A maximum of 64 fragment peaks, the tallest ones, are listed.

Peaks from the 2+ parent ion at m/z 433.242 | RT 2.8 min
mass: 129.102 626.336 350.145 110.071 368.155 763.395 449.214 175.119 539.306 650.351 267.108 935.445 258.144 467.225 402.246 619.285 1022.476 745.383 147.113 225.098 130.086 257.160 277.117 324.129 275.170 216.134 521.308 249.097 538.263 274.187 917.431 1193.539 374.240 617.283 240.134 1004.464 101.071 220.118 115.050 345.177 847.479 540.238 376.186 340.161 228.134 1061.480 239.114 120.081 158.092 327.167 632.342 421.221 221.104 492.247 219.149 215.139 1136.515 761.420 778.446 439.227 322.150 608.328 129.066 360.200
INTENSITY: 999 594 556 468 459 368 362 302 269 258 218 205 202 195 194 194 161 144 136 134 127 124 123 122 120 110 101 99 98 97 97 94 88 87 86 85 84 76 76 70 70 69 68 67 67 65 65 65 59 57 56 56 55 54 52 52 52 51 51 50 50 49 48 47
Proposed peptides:
* SKEFVQK | almost certain
Explained intensity: 28% | Bonds covered: 6 of 6 | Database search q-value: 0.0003 | Precursor neutral mass: 864.469 Da | Residues the ladder does not order: none
Explained peaks:
- 147.11: y1 +K
- 275.17: y2 +Q
- 374.24: y3 +V
- 521.31: y4 +F
- 650.35: y5 +E
- 778.45: y6 +K
- 216.13: b2 +SK
- 345.18: b3 +E
- 492.25: b4 +F
- 129.10: y1-H2O
- 130.09: y1-NH3
- 257.16: y2-H2O
- 258.14: y2-NH3
- 632.34: y5-H2O
- 761.42: y6-NH3
- 327.17: b3-H2O
- 101.07: immonium Q
- 120.08: immonium F

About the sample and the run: The proteins were cleaved with trypsin. The peptides were measured on Orbitrap Fusion Lumos.